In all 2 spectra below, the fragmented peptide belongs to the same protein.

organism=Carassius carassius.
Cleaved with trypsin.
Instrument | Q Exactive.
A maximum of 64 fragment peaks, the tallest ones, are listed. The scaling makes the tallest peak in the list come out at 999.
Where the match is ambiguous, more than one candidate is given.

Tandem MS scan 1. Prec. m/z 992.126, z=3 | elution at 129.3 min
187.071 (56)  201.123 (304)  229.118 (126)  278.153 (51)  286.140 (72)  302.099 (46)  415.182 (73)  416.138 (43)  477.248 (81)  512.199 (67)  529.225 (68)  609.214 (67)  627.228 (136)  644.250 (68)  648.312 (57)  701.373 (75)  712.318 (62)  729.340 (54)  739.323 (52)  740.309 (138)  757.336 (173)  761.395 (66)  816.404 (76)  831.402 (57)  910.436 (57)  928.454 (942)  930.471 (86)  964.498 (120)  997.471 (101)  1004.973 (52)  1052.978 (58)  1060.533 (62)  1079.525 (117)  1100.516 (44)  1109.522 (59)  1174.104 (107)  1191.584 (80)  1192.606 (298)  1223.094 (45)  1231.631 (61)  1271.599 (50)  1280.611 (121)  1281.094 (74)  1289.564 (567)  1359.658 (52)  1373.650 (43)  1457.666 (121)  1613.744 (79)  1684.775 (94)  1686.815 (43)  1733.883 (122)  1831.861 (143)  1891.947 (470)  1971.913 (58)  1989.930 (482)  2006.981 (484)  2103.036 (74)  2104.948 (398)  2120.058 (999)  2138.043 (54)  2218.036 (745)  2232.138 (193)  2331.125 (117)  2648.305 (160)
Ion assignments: 278.153 y2, 477.248 y4, 831.402 y7, 928.454 y8, 1289.564 y11, 1457.666 y13, 1613.744 y14, 1684.775 y15, 1831.861 y16, 1989.930 y18, 2104.948 y19, 1052.978 y19 2+, 2218.036 y20, 1109.522 y20 2+, 2331.125 y21, 1223.094 y22 2+, 1280.611 y23 2+, 229.118 b2, 286.140 b3, 415.182 b4, 644.250 b6, 757.336 b7, 910.436 y8-H2O, 997.471 y9-H3PO4, 1191.584 y11-H3PO4, 1359.658 y13-H3PO4, 1733.883 y16-H3PO4, 1891.947 y18-H3PO4, 1971.913 y18-H2O, 2006.981 y19-H3PO4, 2120.058 y20-H3PO4, 1060.533 y20-H3PO4 2+, 1100.516 y20-H2O 2+, 1174.104 y22-H3PO4 2+, 1271.599 y23-H2O 2+, 2648.305 y25-H3PO4, 512.199 b5-H2O, 627.228 b6-NH3, 739.323 b7-H2O, 740.309 b7-NH3, 201.123 a2, 729.340 a7, 187.071 internal-GE, 302.099 internal-GED, 416.138 internal-GEDN
Leading candidate: DLGEDNILDGTFARPAPPS[Phospho]PPQEAQMK (near certain)

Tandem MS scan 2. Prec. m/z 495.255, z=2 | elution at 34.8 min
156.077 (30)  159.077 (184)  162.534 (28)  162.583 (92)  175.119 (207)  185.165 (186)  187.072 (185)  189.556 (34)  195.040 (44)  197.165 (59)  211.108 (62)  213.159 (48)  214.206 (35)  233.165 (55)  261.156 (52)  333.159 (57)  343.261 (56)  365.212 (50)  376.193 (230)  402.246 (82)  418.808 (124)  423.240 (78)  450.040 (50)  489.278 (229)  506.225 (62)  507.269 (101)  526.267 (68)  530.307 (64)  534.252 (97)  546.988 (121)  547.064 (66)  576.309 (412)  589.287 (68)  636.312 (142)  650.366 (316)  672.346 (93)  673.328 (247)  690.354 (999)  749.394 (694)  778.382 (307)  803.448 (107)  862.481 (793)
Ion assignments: 175.119 y1, 376.193 y3, 489.278 y4, 576.309 y5, 690.354 y6, 187.072 b2, 672.346 y6-H2O, 673.328 y6-NH3, 159.077 a2
Leading candidate: DALNSLSNR (near certain)

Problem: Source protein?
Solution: U5 small nuclear ribonucleoprotein TSSC4 (tssc4, A0A6P6PQZ8, Carassius auratus).

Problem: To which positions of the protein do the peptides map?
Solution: DALNSLSNR (10-18), DLGEDNILDGTFARPAPPSPPQEAQMK (102-128).

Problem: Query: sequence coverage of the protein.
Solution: 12% of the protein: 36 of 307 residues.